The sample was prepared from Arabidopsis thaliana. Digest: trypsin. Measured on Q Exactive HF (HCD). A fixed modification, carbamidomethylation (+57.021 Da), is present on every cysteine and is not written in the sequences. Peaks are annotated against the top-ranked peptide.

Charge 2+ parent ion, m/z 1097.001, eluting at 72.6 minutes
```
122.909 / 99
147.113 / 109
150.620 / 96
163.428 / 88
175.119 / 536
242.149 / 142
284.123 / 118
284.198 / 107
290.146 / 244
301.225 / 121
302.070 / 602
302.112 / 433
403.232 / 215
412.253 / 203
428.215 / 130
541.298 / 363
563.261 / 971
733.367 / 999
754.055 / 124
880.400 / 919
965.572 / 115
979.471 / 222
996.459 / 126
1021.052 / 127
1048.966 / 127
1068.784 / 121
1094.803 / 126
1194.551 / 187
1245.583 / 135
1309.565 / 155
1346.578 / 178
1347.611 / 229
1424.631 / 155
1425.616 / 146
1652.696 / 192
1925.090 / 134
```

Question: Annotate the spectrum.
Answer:
| m/z | ion |
|---|---|
| 175.12 | y1 +R |
| 290.15 | y2 +D |
| 403.23 | y3 +I |
| 563.26 | y4 +C |
| 733.37 | y6 +GL |
| 880.40 | y7 +M(ox) |
| 979.47 | y8 +V |
| 1194.55 | y10 +NT |
| 1424.63 | y12 +DD |
| 1652.70 | y14 +NN |
| 284.20 | b3 +IGL |
| 412.25 | b4 +Q |
| 541.30 | b5 +E |
| 1245.58 | y11-CH4SO |
| 242.15 | int(LQ) |
| 428.22 | int(GLQE) |

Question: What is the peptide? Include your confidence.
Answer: IGLQENNDDNTVM(ox)GLCIDR
Estimated confidence: 0.99

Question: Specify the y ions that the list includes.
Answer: y1, y2, y3, y4, y6, y7, y8, y10, y12 and y14.

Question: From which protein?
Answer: Nuclear pore complex protein NUP214 (NUP214, F4I1T7), residues 360 to 378 (other genes whose proteins hold it: 4).

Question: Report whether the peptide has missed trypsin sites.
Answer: Zero.